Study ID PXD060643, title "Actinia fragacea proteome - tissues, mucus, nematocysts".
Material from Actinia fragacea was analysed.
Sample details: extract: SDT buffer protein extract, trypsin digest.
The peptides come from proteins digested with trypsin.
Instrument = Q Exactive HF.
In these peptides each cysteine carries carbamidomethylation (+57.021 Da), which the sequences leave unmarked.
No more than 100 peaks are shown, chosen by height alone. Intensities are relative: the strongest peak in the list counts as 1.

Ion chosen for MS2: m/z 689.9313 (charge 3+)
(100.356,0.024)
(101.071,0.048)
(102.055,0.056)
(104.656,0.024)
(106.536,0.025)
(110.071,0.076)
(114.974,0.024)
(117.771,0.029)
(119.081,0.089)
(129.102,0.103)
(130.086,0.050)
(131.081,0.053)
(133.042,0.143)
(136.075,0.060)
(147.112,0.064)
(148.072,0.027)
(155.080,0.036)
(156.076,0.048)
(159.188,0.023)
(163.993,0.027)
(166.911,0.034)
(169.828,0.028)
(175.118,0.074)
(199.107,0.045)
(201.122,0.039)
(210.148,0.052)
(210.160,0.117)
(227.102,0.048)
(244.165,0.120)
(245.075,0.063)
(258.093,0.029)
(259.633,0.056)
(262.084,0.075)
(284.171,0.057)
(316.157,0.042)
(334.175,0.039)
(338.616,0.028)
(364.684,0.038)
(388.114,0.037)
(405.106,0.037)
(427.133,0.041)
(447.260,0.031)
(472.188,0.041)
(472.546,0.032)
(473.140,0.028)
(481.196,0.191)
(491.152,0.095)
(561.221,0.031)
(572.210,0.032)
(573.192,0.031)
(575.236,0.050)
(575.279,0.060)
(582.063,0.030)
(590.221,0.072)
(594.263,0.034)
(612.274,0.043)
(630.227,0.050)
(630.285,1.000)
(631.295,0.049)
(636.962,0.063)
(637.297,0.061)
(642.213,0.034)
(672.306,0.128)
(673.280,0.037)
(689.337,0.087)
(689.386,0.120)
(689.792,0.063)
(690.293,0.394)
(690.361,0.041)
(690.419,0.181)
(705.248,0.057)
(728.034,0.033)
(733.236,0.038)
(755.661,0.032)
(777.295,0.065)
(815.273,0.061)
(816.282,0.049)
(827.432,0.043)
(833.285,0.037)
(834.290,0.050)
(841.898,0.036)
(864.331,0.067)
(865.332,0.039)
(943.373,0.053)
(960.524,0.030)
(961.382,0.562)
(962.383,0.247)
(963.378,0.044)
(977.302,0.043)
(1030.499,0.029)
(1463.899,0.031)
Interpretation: TCNDVDECIPSSDCMHK (confidence 0.99)
Molecular formula: C79H126N24O33S4 | Calculated monoisotopic mass: 2066.7802 Da | Measured neutral mass: 2066.772 Da
Peak annotations: 102.055 -> imm. E; 110.071 -> imm. H; 129.102 -> y1-H2O; 130.086 -> y1-NH3; 133.042 -> imm. C(cam); 147.112 -> y1; 262.084 -> b2; 284.171 -> y2; 405.106 -> int(DEC); 472.188 -> y8-H2O^2; 473.140 -> b4-H2O; 481.196 -> y8^2; 491.152 -> b4; 572.210 -> b5-H2O; 573.192 -> b5-NH3; 575.236 -> y4; 590.221 -> b5; 705.248 -> b6; 777.295 -> y6; 834.290 -> b7; 864.331 -> y7; 865.332 -> y7+i; 943.373 -> y8-H2O; 961.382 -> y8; 962.383 -> y8+i; 963.378 -> y8+2i